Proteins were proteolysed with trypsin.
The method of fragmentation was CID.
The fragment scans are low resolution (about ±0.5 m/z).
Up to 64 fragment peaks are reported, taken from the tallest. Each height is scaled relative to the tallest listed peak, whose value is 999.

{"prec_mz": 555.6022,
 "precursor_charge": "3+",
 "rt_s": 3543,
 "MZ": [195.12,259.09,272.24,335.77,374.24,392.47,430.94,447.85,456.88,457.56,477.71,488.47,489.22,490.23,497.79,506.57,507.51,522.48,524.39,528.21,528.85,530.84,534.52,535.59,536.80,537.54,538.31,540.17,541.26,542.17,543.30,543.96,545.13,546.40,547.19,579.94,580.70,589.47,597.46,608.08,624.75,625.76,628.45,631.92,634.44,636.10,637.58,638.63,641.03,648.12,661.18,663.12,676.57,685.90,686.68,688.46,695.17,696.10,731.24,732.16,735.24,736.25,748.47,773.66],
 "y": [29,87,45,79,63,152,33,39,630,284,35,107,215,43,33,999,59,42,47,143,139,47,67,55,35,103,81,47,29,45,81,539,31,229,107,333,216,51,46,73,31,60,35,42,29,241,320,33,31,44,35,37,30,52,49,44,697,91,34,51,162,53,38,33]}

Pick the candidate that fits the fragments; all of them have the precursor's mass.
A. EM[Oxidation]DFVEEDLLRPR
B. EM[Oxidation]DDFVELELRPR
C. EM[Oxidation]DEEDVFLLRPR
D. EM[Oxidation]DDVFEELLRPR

(B)
Matched b and y ions by option: 6 for A, 10 for B, 5 for C and 8 for D.

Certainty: 0.99
What each peak is: 272.24 [y2] | 392.47 [y6++] | 456.88 [y7++] | 506.57 [y8++] | 579.94 [y9++] | 637.58 [y10++] | 695.17 [y11++] | 259.09 [b2-H2O] | 636.10 [b5-H2O] | 735.24 [b6-H2O] | 489.22 [b4-H2O or b8-H2O++] | 736.25 [b6-H2O isotope]